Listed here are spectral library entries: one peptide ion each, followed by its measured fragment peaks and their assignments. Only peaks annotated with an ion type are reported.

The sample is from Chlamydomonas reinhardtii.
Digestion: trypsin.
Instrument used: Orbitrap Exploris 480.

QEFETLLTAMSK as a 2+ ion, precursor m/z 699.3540
(690.35; 100) parent-H2O++
(537.27; 65) y5+
(864.49; 64) y8+
(650.36; 51) y6+
(1140.60; 50) y10+
(234.15; 43) y2+
(230.11; 42) a2+
(436.22; 34) y4+
(763.44; 33) y7+
(993.53; 33) y9+
(258.11; 31) b2+
(240.10; 31) b2-H2O+
(365.19; 28) y3+
(241.08; 20) b2-NH3+
(388.15; 18) b3-NH3+
(1015.51; 15) b9-H2O+
(618.24; 14) b5-NH3+
(975.53; 11) y9-H2O+
ID confidence: 0.99

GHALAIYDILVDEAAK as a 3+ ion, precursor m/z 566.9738
(632.33; 100) y6+
(563.33; 74) b6+
(841.42; 73) b8+
(745.41; 72) y7+
(450.25; 68) b5+
(533.26; 45) y5+
(266.13; 34) b3+
(379.21; 27) b4+
(316.11; 23) int(DEA)
(418.23; 22) y4+
(954.51; 20) b9+
(195.09; 20) b2+
(279.10; 20) int(YD)
(201.12; 18) y2-NH3+
(289.19; 17) y3+
(218.15; 17) y2+
(535.34; 13) a6+
(422.25; 13) a5+
(726.39; 13) b7+
(245.08; 12) int(DE)
(185.17; 12) int(LV-CO)
(973.52; 12) y9+
(858.50; 10) y8+
(387.15; 9) int(DEAA)
(344.15; 8) int(VDE)
(215.10; 8) int(VD)
(167.09; 6) a2+
(351.21; 6) a4+
(199.18; 6) int(IL-CO)
(400.22; 6) y4-H2O+
(415.18; 6) int(VDEA)
(457.23; 6) int(LVDE)
(545.32; 5) b6-H2O+
(185.13; 5) int(AL)
(213.16; 5) int(LV)
(227.18; 5) int(IL)
(251.10; 5) int(YD-CO)
(209.10; 5) int(HA)
(187.11; 4) int(VD-CO)
(342.20; 4) int(DIL)
(421.22; 4) b8++
(698.40; 4) a7+
(926.51; 4) a9+
(256.17; 4) int(ALA)
(157.13; 3) int(AL-CO)
(614.31; 3) y6-H2O+
(217.08; 3) int(DE-CO)
(477.76; 3) b9++
ID confidence: 0.99